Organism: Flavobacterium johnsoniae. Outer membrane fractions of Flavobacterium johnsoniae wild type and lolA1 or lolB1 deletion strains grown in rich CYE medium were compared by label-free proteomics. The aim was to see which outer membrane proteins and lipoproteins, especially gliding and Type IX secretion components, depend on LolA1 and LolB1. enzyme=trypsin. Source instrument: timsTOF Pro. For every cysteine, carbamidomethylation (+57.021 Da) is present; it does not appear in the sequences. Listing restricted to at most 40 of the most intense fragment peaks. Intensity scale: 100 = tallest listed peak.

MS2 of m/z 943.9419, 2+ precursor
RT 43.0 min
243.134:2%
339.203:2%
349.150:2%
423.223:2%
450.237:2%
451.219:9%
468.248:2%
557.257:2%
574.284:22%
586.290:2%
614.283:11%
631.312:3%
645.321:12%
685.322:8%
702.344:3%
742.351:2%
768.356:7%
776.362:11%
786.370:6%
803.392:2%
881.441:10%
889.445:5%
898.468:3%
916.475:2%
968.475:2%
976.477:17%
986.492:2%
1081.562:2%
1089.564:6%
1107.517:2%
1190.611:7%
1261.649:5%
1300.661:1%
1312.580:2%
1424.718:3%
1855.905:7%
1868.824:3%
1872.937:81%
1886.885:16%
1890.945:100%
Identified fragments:
349.150  b(3)
1312.580  y(11)
1886.885  prec
Peptide: YGQLLTDNEEIEMGFK, 60%; something unlisted, 40%
Precursor neutral mass: 1885.869 Da